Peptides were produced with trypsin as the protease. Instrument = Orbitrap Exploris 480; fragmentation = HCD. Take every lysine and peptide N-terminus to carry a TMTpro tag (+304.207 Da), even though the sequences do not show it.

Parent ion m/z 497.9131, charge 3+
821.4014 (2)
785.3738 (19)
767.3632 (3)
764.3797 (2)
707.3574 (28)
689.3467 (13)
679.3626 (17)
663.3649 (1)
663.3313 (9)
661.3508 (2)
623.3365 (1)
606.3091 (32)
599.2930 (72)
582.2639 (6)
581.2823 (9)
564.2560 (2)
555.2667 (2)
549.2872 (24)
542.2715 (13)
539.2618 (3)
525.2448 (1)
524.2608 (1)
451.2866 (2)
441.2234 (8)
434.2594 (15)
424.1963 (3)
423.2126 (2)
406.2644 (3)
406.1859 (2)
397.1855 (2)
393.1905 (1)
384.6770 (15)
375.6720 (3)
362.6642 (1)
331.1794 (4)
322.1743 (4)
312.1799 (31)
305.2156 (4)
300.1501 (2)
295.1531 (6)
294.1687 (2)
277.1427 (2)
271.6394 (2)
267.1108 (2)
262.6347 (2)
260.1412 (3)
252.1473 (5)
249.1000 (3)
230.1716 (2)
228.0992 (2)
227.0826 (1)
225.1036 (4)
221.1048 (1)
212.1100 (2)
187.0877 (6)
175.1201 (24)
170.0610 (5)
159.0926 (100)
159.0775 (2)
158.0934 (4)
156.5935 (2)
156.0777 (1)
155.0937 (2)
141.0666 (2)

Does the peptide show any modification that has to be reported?
Nope.

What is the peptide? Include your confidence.
EDGTWGTEHR
Confidence: 99%

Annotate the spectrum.
- imm W, 159.09
- y5, 599.29
- b3, 606.31
- y2, 312.18
- b4, 707.36
- y1, 175.12
- b2, 549.29
- y6, 785.37
- a4, 679.36
- b1, 434.26
- y6-NH3^2+, 384.68
- y4, 542.27
- b4-H2O, 689.35
- y5-H2O, 581.28
- y3, 441.22
- y2-NH3, 295.15
- y5-NH3, 582.26
- y1-NH3, 158.09
- whole tag, 305.22
- y6-H2O, 767.36
- a1, 406.26
- internal EH-H2O, 249.10
- y3-NH3, 424.20
- y5^2+, 300.15
- internal GT, 159.08
- y3-H2O^2+, 212.11
- y3-H2O, 423.21
- y2-H2O, 294.17
- internal GT-H2O, 141.07
- y4^2+, 271.64
- internal EH, 267.11
- y4-H2O^2+, 262.63
- y2^2+, 156.59
- y4-NH3, 525.24
- y4-H2O, 524.26
- y6^2+, 393.19